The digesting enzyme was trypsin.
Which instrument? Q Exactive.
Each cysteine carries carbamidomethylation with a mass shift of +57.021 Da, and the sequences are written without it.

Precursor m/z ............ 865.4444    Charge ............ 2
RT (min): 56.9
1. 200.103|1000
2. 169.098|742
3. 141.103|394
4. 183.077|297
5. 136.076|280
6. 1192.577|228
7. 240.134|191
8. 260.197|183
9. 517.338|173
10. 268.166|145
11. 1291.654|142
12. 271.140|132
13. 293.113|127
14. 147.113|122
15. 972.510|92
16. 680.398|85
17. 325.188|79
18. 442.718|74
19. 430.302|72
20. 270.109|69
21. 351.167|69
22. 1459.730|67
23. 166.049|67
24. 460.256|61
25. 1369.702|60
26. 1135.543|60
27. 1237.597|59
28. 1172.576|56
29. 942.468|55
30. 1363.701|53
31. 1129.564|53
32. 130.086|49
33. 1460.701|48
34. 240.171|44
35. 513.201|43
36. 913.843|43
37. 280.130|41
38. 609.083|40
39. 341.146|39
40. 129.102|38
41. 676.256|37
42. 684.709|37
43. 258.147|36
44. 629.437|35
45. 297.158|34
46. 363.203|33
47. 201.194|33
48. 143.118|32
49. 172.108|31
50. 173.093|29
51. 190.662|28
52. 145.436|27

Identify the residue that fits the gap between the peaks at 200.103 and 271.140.
Gap 71.037: alanine (A), residue mass 71.037.

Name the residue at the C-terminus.
K (lysine).

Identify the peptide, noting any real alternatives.
AQAPAVGYYEYSGILK
Confidence: 99%

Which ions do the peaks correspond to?
129.102: y1-H2O+
130.086: y1-NH3+
136.076: immonium Y
141.103: AP-CO internal
147.113: y1+
169.098: AP internal
172.108: a2+
183.077: b2-NH3+
200.103: b2+
240.134: APA internal
258.147: SGI internal
260.197: y2+
268.166: PAV internal
271.140: b3+
293.113: YE internal
297.158: QAP internal
325.188: PAVG internal
351.167: b4-NH3+
430.302: y4+
513.201: GYYE internal
517.338: y5+
680.398: y6+
972.510: y8+
1192.577: y10+
1291.654: y11+
1459.730: y13+

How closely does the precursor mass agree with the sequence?
The computed m/z is 865.4434; the error is therefore +1.1 ppm.